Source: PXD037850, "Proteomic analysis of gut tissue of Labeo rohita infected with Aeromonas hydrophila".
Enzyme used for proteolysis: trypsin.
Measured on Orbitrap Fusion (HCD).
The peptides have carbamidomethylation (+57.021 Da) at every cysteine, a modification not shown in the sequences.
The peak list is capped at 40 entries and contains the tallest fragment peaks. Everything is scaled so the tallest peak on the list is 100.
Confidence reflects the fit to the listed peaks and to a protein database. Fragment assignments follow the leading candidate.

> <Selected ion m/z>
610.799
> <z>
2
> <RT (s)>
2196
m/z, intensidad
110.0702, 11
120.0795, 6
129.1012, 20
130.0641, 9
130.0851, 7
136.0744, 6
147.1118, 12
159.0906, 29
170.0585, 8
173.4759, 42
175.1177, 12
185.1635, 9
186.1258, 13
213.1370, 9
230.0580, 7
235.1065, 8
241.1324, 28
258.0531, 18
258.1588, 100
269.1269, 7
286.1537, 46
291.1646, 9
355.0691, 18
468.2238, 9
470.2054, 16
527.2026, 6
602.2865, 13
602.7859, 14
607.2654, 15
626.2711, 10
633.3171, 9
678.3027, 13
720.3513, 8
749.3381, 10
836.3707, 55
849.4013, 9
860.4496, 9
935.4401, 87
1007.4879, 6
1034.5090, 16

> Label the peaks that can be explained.
147.11 y1 +K
470.21 y3 +CY
607.27 y4 +H
678.30 y5 +A
749.34 y6 +A
836.37 y7 +S
935.44 y8 +V
468.22 y8 2+
1034.51 y9 +V
286.15 b2 +WV
129.10 y1-H2O
130.09 y1-NH3
258.16 a2
602.29 precursor-NH3 2+
110.07 immonium H
136.07 immonium Y
159.09 immonium W
602.79 precursor-NH3 2+ isotope

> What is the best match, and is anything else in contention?
- WVVSAAHCYK - very high, 99%

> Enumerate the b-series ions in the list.
b2.

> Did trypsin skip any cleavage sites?
No, none.